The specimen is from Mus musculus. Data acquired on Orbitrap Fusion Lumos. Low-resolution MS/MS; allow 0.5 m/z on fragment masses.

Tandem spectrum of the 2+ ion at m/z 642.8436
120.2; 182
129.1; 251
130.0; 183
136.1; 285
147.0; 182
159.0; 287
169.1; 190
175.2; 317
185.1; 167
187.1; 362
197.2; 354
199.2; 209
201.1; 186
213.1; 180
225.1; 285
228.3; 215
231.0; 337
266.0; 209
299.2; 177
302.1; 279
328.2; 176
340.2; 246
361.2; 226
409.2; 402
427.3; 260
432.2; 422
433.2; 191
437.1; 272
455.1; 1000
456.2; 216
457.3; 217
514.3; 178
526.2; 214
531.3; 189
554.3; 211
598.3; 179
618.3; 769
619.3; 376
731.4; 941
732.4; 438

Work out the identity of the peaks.
175.2 is y1; 361.2 is y3; 432.2 is y4; 531.3 is y5; 618.3 is y6; 731.4 is y7; 225.1 is b2; 340.2 is b3; 455.1 is b4; 554.3 is b5; 514.3 is y5-NH3; 437.1 is b4-H2O; 197.2 is a2; 526.2 is a5; 456.2 is b4 13C; 619.3 is y6 13C; 732.4 is y7 13C

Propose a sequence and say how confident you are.
(-17.03)-QIDDVLSVASVR
Assignment confidence: almost certain
Alternatives: none close

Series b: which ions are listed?
b2, b3, b4 and b5.

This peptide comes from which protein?
Aldo-keto reductase family 1 member A1 (Akr1a1, Q9JII6), residues 168 to 179.